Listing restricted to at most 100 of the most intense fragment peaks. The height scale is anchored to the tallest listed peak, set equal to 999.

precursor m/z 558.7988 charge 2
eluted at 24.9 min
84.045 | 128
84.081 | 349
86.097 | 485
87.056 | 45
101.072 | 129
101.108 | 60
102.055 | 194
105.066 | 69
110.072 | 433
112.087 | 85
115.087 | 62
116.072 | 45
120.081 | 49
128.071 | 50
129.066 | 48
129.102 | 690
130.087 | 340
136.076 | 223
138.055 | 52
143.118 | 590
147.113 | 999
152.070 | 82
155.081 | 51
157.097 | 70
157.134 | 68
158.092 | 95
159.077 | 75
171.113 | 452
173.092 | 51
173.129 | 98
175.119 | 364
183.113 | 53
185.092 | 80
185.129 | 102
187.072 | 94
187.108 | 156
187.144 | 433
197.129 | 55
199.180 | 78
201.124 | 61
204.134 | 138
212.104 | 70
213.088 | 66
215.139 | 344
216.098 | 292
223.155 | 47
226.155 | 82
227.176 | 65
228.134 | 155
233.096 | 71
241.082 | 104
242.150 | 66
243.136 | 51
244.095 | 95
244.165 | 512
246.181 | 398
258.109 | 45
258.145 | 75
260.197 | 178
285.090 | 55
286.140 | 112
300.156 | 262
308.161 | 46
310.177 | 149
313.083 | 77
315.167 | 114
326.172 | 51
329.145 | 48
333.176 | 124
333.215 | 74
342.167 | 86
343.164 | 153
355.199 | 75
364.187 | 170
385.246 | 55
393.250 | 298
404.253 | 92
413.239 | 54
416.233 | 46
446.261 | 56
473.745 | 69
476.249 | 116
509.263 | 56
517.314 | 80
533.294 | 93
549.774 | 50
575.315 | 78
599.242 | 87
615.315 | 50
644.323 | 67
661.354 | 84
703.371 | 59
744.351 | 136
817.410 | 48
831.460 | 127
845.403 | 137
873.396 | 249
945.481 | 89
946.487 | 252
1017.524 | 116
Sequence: VADGLQEAK[Carboxymethyl]K
How sure: more likely than not
Competing matches: n/a
Neutral mass: 1115.583 Da
Matched peaks:
84.045,imm E-18
84.081,imm K-17
86.097,imm L/I
101.072,imm Q
101.108,imm K
102.055,imm E
129.102,y1-18
130.087,y1-17
143.118,a2
147.113,y1
171.113,b2
244.095,ADG internal
258.145,a3
286.140,b3
315.167,a4
329.145,QEA internal
333.215,y2
343.164,b4
404.253,y3
416.233,y7^2+
473.745,y8^2+
509.263,y9^2+
533.294,y4
644.323,y5-17
661.354,y5
831.460,y7
946.487,y8
1017.524,y9

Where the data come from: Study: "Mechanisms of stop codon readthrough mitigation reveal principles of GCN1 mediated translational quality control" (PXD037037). Species listed for the study: Caenorhabditis elegans and Homo sapiens. Protease for the digest: trypsin. Spectra from Q Exactive HF, fragmentation method HCD.